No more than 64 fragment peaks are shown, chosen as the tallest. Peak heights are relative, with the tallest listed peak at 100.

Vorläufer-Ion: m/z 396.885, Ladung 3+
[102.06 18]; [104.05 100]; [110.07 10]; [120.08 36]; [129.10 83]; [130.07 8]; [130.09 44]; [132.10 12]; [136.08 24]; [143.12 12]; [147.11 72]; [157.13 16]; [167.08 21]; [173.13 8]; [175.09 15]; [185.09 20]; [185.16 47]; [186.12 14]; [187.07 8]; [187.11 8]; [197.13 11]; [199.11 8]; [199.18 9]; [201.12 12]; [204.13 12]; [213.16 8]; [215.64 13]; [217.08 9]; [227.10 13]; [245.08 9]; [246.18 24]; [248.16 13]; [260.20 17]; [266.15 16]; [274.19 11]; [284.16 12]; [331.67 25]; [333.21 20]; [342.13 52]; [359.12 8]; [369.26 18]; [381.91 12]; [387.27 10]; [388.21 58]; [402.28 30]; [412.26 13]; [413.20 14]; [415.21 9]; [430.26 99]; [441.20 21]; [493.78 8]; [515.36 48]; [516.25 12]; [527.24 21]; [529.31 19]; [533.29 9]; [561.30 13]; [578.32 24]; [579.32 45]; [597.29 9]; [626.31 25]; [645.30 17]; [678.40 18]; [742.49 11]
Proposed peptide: MADENIIVRK
Chance of being right: 0.99
Not ruled out: -
Elemental formula: C50H89N15O16S | Matched intensity: 33% | Cleavages seen: 6 of 9 | Organism: Homo sapiens
Annotation: {"102.06": "immonium E", "104.05": "immonium M", "129.10": "y1-H2O", "130.09": "y1-NH3", "147.11": "y1", "175.09": "a2", "359.12": "int. DEN", "369.26": "int. IVR", "402.28": "y3", "493.78": "y8²⁺", "515.36": "y4", "529.31": "y9²⁺", "742.49": "y6"}

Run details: In terms of species, the sample is from Homo sapiens. The sample: material: colorectal tissue, microdissected cells (FFPE); clinical group: normal mucosa. The method of fragmentation was HCD.